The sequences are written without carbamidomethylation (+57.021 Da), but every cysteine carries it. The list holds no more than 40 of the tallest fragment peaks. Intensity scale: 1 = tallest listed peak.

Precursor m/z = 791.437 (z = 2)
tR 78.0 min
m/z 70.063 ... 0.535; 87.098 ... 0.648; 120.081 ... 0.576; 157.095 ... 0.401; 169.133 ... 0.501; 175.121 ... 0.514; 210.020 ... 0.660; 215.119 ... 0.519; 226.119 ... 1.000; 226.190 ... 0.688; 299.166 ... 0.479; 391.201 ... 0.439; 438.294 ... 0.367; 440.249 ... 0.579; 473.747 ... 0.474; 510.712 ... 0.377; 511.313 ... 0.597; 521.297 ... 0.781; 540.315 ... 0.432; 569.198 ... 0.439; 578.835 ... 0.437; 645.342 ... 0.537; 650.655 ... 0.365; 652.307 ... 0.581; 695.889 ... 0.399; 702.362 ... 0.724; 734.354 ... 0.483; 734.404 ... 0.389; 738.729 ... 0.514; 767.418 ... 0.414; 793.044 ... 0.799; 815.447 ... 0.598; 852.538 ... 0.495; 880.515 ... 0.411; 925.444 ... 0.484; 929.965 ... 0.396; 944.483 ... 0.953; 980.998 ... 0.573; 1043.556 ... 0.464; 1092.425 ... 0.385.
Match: PQTLVVELGPMEIR - 99%
PTMs: none | Formula: C70H120N18O21S | Monoisotopic mass: 1580.8596 Da | Explained intensity: 31% | Bond coverage: 8 of 13 | Protein: alpha-mannosidase (L484_008682, W9R0T3) | Protein positions: 864-877 | Peptide ends: one end was not made by the enzyme | Order not fixed by the main ion series: P1-Q2, T3-L4, P10-I13
Interpreted peaks:
- 70.063: immonium P
- 175.121: y1
- 226.119: b2
- 440.249: b4
- 645.342: y5
- 702.362: y6
- 734.404: y13-17^2
- 815.447: y7
- 880.515: b8
- 944.483: y8
- 1043.556: y9

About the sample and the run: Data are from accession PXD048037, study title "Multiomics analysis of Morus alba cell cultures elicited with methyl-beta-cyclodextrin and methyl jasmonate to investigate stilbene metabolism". Species: Morus alba. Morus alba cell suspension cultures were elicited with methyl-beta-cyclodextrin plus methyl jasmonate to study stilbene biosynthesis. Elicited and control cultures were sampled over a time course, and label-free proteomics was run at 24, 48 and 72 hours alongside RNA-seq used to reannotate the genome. Protease used: trypsin. Spectra from 6550 iFunnel Q-TOF LC/MS, fragmentation method CID.